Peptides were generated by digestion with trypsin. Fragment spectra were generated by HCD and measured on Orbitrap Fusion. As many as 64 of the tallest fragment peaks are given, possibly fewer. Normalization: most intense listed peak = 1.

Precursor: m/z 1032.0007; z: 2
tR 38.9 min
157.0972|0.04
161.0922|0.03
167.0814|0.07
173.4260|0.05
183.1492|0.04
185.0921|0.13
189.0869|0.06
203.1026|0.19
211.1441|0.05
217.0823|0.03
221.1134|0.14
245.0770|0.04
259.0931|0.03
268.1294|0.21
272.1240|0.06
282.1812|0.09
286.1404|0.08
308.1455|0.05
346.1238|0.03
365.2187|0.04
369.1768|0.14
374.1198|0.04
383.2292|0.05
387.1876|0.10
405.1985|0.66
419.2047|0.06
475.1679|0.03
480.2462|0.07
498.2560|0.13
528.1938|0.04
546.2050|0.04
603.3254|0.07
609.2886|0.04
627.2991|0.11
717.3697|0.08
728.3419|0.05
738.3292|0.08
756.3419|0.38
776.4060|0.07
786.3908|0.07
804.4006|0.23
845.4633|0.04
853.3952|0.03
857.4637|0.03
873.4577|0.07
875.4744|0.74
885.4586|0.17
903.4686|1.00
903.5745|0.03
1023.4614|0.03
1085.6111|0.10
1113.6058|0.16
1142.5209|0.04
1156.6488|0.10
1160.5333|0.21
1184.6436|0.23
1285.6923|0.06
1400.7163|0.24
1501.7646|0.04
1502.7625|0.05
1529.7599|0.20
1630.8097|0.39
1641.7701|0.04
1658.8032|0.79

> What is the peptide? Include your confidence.
FRDLANSVPLATDEEPSTT
Match probability: 99%
Alternative assignments: none

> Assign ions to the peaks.
y2 221.11; y3 308.15; y4 405.20; y11 1160.53; b3 419.20; b5 603.33; b6 717.37; b7 804.40; b8 903.47; b10 1113.61; b11 1184.64; b12 1285.69; b13 1400.72; b14 1529.76; b15 1658.80; y2-H2O 203.10; y4-H2O 387.19; y11-H2O 1142.52; b7-H2O 786.39; b8-H2O 885.46; b15-NH3 1641.77; a7 776.41; a8 875.47; a10 1085.61; a11 1156.65; a14 1501.76; a15 1630.81; int. PS-CO 157.10; int. ST-CO 161.09; int. PS-H2O 167.08; int. PL-CO 183.15; int. PS 185.09; int. ST 189.09; int. PL 211.14; int. TD 217.08; int. DE 245.08; int. EE 259.09; int. PST-H2O 268.13; int. PLA 282.18; int. PST 286.14; int. TDE 346.12; int. DEE 374.12; int. PLAT 383.23; int. TDEE 475.17; int. PLATD 498.26; int. PLATDE 627.30; a14+i 1502.76